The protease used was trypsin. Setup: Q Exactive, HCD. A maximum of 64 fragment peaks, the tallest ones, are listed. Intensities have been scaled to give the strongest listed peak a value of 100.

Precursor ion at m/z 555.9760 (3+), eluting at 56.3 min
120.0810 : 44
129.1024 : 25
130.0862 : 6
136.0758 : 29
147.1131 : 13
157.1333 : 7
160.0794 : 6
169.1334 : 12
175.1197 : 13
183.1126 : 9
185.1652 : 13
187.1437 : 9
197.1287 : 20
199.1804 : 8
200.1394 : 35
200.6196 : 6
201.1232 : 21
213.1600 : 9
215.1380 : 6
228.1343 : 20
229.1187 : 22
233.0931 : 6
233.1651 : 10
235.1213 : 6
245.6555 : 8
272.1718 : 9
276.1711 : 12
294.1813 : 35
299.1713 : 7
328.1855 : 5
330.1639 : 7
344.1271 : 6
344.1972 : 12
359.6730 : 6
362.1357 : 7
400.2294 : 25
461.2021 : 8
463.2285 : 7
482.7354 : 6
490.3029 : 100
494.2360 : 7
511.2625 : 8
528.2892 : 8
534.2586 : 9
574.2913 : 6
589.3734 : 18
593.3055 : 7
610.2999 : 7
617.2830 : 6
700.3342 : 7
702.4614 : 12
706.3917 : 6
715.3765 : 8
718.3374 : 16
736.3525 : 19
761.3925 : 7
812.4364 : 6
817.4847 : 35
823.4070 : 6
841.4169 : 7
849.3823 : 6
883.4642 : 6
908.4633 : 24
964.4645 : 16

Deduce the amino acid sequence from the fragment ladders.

Given a precursor m/z of 555.9760 and a charge of 3+, the neutral mass equals 1664.906 Da.

For the y series, read from the C-terminus and start from water plus a proton (19.018):
y1 147.1131: +128.0953 = K
y2 294.1813: +147.0682 = F
y4 490.3029: +196.1216 = a gap, perhaps P + V
y5 589.3734: +99.0705 = V
y6 702.4614: +113.0880 = L/I
y7 817.4847: +115.0233 = D
Delta (MH+ - last y): 848.43 = an unread stretch

Reading the b ions from the N-terminus, with a proton (1.007) as the start:
b2 276.1711: +275.1638 = a gap, perhaps F + K
b4 534.2586: +258.0875 = maybe E + E
b6 736.3525: +202.0939 = a gap, perhaps A + M, or T + T
b8 964.4645: +228.1120 = a gap, perhaps D + L/I, or E + V, or M + P

The complement of y 817.4847 lies 113.08 from b 736.3525: L/I

Combined: <gap 275.1638><gap 258.0875><gap 202.0939>LDLV<gap 196.1216>FK. These steps give only the mass of each gap. Each L may be isoleucine.

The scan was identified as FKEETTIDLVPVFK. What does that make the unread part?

FK weighs 275.163, for the gap of 275.1638.
EE weighs 258.085, for the gap of 258.0875.
TT weighs 202.095, for the gap of 202.0939.
PV weighs 196.121, for the gap of 196.1216.
Whole peptide: calculated 1664.903 Da, measured 1664.906.

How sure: very high
Assigned peaks: 490.3029 (y_4) | 120.0810 (Imm-F) | 817.4847 (y_7) | 294.1813 (y_2) | 129.1024 (y_1-H2O) | 229.1187 (internal ID) | 201.1232 (internal ID-CO) | 197.1287 (y_3²⁺) | 736.3525 (b_6) | 589.3734 (y_5) | 718.3374 (b_6-H2O) | 964.4645 (b_8) | 185.1652 (internal LV-CO) | 147.1131 (y_1) | 276.1711 (b_2) | 344.1972 (internal PVF) | 702.4614 (y_6) | 187.1437 (internal TI-CO) | 534.2586 (b_4) | 213.1600 (internal LV) | 245.6555 (y_4²⁺) | 330.1639 (internal TID) | 215.1380 (internal TI) | 482.7354 (b_8²⁺) | 359.6730 (b_6-H2O²⁺) | 130.0862 (y_1-NH3) | 328.1855 (internal DLV)